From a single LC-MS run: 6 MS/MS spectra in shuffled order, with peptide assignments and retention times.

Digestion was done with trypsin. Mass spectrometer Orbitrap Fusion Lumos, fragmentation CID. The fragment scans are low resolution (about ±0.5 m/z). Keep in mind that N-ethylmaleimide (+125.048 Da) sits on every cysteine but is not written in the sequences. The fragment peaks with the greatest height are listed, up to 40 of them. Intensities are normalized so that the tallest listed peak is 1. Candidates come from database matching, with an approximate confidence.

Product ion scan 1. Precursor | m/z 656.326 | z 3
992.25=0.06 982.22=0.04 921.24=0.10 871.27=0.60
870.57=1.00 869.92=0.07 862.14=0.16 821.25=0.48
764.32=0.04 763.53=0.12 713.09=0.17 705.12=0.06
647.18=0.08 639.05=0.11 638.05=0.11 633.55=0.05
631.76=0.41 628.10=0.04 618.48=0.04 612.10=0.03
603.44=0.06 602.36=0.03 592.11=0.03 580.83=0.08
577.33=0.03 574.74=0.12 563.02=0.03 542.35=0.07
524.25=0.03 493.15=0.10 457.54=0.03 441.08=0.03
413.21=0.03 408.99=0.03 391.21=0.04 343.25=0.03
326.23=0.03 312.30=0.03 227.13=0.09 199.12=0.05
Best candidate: IIVDTYGGYAPHGGGAFSGK, confident
Peak labels: {"y18++": 870.57, "y17++": 821.25, "y14++": 631.76, "y15++": 713.09, "y18-H2O++ or y18-NH3++": 862.14, "y12++": 574.74, "y16++": 763.53, "y11++": 493.15, "b2+": 227.13, "b6+": 705.12, "y13++": 603.44, "a2+": 199.12, "b9+": 982.22, "b3+": 326.23, "y10++": 457.54, "b5-H2O+": 524.25, "b4+": 441.08}
Eluted at 51.1 min

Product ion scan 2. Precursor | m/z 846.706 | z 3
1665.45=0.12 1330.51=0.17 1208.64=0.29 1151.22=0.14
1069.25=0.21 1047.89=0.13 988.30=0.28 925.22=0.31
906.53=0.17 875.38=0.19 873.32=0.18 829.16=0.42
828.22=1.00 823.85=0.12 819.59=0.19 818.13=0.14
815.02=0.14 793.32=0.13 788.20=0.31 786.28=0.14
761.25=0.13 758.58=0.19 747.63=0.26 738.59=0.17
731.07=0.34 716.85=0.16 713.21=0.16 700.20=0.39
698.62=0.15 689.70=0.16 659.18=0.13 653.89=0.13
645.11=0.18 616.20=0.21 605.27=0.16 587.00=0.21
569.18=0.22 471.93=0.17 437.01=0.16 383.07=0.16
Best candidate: REDEEESLNEVGYDDIGGCRK, confident
Peak labels: {"b6+": 788.20, "y10+": 1208.64, "y8+ or b8+": 988.30, "b10++": 616.20, "y18++": 1069.25, "b7+": 875.38, "y7+": 873.32, "y5+": 645.11, "b11+": 1330.51, "b3-H2O+": 383.07, "y10++": 605.27, "y9+": 1151.22, "b5+": 659.18, "b14+": 1665.45}
Eluted at 46.8 min

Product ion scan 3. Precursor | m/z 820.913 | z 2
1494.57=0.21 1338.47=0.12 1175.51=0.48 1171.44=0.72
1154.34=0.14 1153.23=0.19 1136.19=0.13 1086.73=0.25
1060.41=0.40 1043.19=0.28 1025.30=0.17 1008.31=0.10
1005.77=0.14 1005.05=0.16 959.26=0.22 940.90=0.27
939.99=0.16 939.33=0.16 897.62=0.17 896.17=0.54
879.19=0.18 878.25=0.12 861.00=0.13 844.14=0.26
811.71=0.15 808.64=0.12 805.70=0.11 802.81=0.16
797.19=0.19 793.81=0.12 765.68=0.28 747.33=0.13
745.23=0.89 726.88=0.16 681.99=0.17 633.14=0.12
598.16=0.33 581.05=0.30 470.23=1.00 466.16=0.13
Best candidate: TSNYDTDVFQPILK, confident
Peak labels: {"y4+": 470.23, "y6+": 745.23, "b10+": 1171.44, "b8+": 896.17, "y10+": 1175.51, "y9+": 1060.41, "y5+": 598.16, "b5+": 581.05, "b9+": 1043.19, "y7+": 844.14, "y8+": 959.26, "b13+": 1494.57, "b10-H2O+": 1153.23, "b7+": 797.19, "b8-NH3+": 879.19, "b9-H2O+": 1025.30, "b6+": 681.99, "y12++": 726.88, "prec-H2O++": 811.71, "b10-H2O+ 13C": 1154.34, "b4+": 466.16, "y11+": 1338.47, "b8-H2O+": 878.25}
Eluted at 79.7 min

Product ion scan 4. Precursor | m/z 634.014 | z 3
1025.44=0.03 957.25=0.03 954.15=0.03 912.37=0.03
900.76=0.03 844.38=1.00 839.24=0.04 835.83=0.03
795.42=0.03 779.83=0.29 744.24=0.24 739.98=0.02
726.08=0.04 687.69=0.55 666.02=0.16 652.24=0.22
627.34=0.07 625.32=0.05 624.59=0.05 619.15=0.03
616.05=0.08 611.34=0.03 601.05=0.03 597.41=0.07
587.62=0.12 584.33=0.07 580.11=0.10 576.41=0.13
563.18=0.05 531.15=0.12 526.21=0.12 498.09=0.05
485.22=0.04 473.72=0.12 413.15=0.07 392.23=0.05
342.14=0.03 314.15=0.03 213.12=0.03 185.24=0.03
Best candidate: VLEAIAELDYRPNAVAR, confident
Peak labels: {"y15++": 844.38, "y12++": 687.69, "y14++": 779.83, "y13++": 744.24, "y11++": 652.24, "b5+": 526.21, "y9++": 531.15, "y8++": 473.72, "y10++": 587.62, "y6+": 627.34, "b6+": 597.41, "b4+": 413.15, "b8+": 839.24, "b2+": 213.12, "b3+": 342.14}
Eluted at 72.8 min

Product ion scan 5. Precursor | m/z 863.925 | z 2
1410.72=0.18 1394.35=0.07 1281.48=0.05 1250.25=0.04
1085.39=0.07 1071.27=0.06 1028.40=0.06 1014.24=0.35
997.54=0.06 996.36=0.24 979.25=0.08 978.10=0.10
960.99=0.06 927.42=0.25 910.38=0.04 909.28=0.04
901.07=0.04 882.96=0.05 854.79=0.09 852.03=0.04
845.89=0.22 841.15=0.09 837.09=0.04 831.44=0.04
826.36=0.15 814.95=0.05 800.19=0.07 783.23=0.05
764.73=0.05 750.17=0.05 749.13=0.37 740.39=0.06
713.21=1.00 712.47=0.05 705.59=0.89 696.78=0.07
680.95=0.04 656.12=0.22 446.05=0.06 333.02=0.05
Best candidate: NDSPCGTTIGPILASR, confident
Peak labels: {"y7+": 713.21, "y13++": 705.59, "y14++": 749.13, "b9+": 1014.24, "y9+": 927.42, "b9-H2O+": 996.36, "y6+": 656.12, "y13+": 1410.72, "y8+": 826.36, "prec-H2O++": 854.79, "y13-H2O++": 696.78, "y11+": 1085.39, "b7+": 800.19, "b13+": 1394.35, "b10+": 1071.27, "y4+": 446.05, "y10+": 1028.40, "b9-H2O+ 13C": 997.54, "y3+": 333.02, "b12+": 1281.48, "y9-H2O+": 909.28, "b8+": 901.07, "b6-H2O+": 680.95}
Eluted at 77.0 min

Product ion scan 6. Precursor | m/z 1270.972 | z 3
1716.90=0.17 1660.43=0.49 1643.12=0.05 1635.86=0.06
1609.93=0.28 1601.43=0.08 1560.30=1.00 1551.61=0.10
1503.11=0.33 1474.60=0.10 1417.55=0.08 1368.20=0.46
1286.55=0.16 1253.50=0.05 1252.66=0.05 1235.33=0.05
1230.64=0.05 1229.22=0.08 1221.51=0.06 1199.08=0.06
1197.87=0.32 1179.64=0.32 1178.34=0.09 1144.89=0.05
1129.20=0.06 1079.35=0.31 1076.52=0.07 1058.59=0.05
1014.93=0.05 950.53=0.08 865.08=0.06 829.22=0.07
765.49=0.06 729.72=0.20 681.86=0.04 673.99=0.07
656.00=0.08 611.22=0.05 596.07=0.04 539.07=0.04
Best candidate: NYTITVNGNVYDVTVEENGAGAAPAARPAAAAAPAQAPK, confident
Peak labels: {"y33++": 1560.30, "y35++": 1660.43, "y29++": 1368.20, "y32++": 1503.11, "y26++": 1179.64, "y24++": 1079.35, "y34++": 1609.93, "y16++": 729.72, "y36++": 1716.90, "y28++": 1286.55, "y31++": 1474.60, "y33-H2O++ or y33-NH3++": 1551.61, "y30++": 1417.55, "y22++": 950.53, "y27++": 1229.22, "b10+": 1076.52, "y20++": 865.08, "y17++": 765.49, "y25++": 1129.20, "b15-H2O+": 1635.86, "b11-H2O+": 1221.51, "b10-H2O+": 1058.59, "y6+": 611.22, "y23++": 1014.93, "y21+++": 596.07}
Eluted at 78.5 min